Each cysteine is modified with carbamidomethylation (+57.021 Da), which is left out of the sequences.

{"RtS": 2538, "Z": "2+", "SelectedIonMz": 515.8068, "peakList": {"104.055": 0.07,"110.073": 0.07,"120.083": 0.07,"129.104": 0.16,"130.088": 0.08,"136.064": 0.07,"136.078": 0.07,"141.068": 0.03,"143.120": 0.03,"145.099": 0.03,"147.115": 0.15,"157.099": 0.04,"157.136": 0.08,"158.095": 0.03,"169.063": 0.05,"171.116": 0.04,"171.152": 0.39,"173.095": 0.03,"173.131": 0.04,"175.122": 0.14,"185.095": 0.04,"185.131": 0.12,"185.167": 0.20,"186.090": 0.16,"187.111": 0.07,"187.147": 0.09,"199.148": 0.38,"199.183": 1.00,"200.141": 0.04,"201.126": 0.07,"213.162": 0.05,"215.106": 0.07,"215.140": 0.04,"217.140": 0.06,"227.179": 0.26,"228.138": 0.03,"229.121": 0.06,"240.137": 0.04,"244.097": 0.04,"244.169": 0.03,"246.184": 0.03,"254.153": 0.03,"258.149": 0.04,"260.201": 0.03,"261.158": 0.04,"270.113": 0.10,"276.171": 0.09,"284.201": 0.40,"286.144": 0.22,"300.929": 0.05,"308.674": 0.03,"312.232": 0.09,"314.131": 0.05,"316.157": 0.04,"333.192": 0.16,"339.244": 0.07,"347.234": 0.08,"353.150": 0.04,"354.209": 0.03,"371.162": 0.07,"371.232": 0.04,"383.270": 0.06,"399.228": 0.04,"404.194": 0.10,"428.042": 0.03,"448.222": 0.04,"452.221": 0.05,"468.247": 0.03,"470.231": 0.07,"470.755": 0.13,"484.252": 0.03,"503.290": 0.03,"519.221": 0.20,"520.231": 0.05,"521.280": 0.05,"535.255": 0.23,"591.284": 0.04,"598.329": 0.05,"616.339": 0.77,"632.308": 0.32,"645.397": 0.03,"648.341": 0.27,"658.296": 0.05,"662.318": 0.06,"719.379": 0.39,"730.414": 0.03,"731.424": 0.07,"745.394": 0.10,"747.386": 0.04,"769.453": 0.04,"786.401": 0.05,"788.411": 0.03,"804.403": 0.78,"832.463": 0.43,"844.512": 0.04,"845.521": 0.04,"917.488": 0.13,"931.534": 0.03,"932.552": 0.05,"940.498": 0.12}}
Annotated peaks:
- 832.463: y8
- 284.201: internal-VIA
- 719.379: y7
- 171.152: a2
- 199.148: b2
- 648.341: y6
- 535.255: y5
- 333.192: y3
- 175.122: y1
- 312.232: b3
- 383.270: b4
- 448.222: y4
- 316.157: y6-NH3++
- 158.095: y1-NH3
- 931.534: y9
ID: VVIALSDTGR (prob. 0.99)
Mods: none | Chemical formula: C44H79N13O15 | Calculated mass: 1029.5819 Da | Precursor error: +16.7 ppm | Explained intensity: 27% | Bond coverage: 8 of 9 | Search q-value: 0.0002 | From protein: MarR family transcriptional regulator (BTBSAS_110052, A0A1D2KYV2)

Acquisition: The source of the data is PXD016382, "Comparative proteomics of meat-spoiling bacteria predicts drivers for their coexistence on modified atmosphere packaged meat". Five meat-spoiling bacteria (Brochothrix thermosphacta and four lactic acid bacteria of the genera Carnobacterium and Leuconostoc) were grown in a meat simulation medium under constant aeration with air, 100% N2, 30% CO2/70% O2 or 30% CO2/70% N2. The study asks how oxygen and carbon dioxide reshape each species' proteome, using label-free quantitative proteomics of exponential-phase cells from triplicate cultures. Sample conditions: material: bacterial cells; medium: meat simulation medium; time: exponential growth phase. Digestion of the proteins employed trypsin. Fragmentation: HCD; instrument: Q Exactive HF-X.